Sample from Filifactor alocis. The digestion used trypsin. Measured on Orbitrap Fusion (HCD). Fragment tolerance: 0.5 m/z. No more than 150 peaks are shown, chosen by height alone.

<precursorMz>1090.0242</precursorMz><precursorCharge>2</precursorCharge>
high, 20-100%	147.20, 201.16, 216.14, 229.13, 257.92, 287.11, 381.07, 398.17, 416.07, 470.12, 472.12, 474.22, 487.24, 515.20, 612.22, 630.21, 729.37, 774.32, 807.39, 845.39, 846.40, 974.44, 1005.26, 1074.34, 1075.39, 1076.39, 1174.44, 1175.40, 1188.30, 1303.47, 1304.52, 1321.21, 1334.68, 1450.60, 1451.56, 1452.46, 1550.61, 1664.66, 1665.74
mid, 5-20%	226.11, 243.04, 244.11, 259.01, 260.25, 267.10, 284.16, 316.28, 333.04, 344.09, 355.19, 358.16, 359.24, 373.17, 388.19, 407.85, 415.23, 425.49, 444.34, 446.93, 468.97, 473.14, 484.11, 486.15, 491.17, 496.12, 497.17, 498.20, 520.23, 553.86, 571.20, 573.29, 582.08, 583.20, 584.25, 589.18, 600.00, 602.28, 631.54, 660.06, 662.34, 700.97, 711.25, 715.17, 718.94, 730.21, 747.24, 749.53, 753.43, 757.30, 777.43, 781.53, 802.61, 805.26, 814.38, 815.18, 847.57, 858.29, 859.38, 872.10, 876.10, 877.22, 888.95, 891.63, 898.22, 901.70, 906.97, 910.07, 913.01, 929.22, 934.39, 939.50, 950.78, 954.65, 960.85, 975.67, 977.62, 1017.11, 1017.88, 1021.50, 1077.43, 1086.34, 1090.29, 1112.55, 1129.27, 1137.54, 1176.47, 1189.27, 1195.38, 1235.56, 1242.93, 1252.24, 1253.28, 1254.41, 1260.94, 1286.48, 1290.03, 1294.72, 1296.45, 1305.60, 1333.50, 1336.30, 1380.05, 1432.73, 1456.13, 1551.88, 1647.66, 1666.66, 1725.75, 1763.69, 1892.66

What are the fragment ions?
147.20 y1; 216.14 b3; 243.04 y2-NH3; 260.25 y2; 287.11 b4; 388.19 a5; 398.17 b5-H2O; 416.07 b5; 474.22 y4; 487.24 a6; 497.17 b6-H2O; 515.20 b6; 571.20 y5-H2O; 589.18 y5; 602.28 a7; 612.22 b7-H2O; 630.21 b7; 711.25 b8-H2O; 729.37 b8; 757.30 y7-NH3; 774.32 y7; 845.39 y8; 846.40 y8 iso1; 858.29 b9-H2O; 974.44 y9; 1005.26 b10; 1075.39 y10; 1076.39 y10 iso1; 1086.34 b11-H2O; 1174.44 y11; 1175.40 y11 iso1; 1303.47 y12; 1304.52 y12 iso1; 1334.68 b13; 1450.60 y13; 1451.56 y13 iso1; 1664.66 y15; 1665.74 y15 iso1; 1763.69 y16; 1892.66 y17

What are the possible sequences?
SAGAEVDVFEVTEANADDVLK (confidence 99%)